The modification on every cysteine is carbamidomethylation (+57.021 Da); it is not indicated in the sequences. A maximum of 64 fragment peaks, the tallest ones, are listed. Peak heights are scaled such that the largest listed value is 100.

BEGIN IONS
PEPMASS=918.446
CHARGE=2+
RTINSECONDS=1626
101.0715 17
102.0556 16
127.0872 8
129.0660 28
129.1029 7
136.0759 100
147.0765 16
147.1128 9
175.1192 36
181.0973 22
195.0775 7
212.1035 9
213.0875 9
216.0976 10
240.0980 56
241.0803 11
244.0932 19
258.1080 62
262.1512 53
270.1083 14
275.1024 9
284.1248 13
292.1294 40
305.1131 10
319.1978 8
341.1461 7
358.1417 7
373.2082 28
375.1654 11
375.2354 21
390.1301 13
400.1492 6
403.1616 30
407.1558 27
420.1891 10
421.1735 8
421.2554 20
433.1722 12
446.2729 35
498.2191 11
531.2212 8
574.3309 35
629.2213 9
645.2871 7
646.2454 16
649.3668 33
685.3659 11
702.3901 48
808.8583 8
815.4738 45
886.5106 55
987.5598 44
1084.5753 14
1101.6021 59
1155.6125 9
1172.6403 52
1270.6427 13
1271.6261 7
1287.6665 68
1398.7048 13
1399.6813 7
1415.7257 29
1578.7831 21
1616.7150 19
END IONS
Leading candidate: EQYQDANTALQQAISR
Match probability: 99%
Not ruled out: -
Chemical formula: C76H122N24O29 | Calculated mass: 1834.8810 Da | Share of listed intensity explained: 74% | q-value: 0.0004 | Observed mass: 1834.877 Da | Residues the ladder does not order: E1-Q2
Ions assigned:
| m/z | ion |
|---|---|
| 136.08 | imm. Y |
| 1287.67 | y12+ |
| 258.11 | b2+ |
| 1101.60 | y10+ |
| 240.10 | b2-H2O+ |
| 886.51 | y8+ |
| 262.15 | y2+ |
| 1172.64 | y11+ |
| 702.39 | y6+ |
| 815.47 | y7+ |
| 987.56 | y9+ |
| 292.13 | internal-QY |
| 175.12 | y1+ |
| 574.33 | y5+ |
| 446.27 | y4+ |
| 403.16 | b3-H2O+ |
| 1415.73 | y13+ |
| 407.16 | internal-YQD |
| 375.24 | y3+ |
| 1578.78 | y14+ |
| 244.09 | internal-QD |
| 101.07 | imm. Q |
| 646.25 | b5-H2O+ |
| 102.06 | a1+ |
| 1084.58 | y10-NH3+ |
| 1270.64 | y12-NH3+ |
| 1398.70 | y13-NH3+ |
| 685.37 | y6-NH3+ |
| 241.08 | b2-NH3+ |
| 420.19 | internal-QYQ |
| 216.10 | internal-NT |
| 1155.61 | y11-NH3+ |
| 421.17 | b3+ |
| 531.22 | b4-H2O+ |

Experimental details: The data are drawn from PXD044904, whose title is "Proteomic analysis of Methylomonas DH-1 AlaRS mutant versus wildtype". The biological material was derived from Methylomonas sp. The sample: strain: DH-1; material: cells; medium: nitrate mineral salts medium with 20% methane. Protease for the digest: trypsin. Data were collected with HCD fragmentation on Q Exactive Plus.